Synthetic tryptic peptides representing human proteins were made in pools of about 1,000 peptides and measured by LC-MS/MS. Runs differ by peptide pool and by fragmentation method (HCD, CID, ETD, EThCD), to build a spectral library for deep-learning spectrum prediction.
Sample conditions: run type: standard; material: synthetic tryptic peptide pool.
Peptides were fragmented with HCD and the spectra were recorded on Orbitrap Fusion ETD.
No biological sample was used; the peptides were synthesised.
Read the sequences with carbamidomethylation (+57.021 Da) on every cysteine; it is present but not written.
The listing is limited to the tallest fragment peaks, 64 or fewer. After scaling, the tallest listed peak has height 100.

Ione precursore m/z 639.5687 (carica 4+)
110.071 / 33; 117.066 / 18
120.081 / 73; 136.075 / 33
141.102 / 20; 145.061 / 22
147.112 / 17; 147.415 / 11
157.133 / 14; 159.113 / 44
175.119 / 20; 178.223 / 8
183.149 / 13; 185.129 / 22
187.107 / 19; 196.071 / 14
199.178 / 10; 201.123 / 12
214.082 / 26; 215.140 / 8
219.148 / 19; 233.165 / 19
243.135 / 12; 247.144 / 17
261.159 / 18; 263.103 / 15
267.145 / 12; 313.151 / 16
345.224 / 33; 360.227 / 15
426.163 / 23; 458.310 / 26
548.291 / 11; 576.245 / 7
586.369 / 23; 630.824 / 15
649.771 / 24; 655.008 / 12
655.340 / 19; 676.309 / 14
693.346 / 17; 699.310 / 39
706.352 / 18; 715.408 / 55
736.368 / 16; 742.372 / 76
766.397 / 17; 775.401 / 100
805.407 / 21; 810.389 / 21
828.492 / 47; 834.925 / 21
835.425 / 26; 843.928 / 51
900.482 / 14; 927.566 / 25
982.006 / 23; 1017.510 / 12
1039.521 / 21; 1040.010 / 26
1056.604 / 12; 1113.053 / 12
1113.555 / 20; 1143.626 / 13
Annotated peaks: {"110.071": "imm. H", "117.066": "a2", "120.081": "imm. F", "136.075": "imm. Y", "145.061": "b2", "159.113": "internal-SV-CO", "175.119": "y1", "187.107": "internal-SV", "214.082": "b3-H2O", "215.140": "internal-LE-CO", "219.148": "internal-VF-CO", "243.135": "internal-LE", "247.144": "internal-VF", "263.103": "internal-FD", "313.151": "b4-H2O", "345.224": "y3", "426.163": "internal-FDY", "458.310": "y4", "586.369": "y5", "655.008": "y17 3+", "655.340": "y17 3+ iso1", "693.346": "y18 3+", "715.408": "y6", "742.372": "y19 3+", "766.397": "y14-H2O 2+", "775.401": "y14 2+", "828.492": "y7", "834.925": "y15-H2O 2+", "835.425": "y15-NH3 2+", "843.928": "y15 2+", "900.482": "y16 2+", "927.566": "y8", "982.006": "y17 2+", "1039.521": "y18 2+", "1040.010": "y18 2+ iso1", "1056.604": "y9", "1113.053": "y19 2+", "1113.555": "y19 2+ iso1", "1143.626": "y10"}
Matches:
- GSSVFDYIHPGDHSEVLEQLGLR [almost certain, 99%]
Modified residues: none | Molecular formula: C113H171N31O37 | Monoisotopic mass: 2554.2452 Da | Share of listed intensity explained: 73% | Precursor neutral mass: 2554.246 Da | Specificity: one end was not made by the enzyme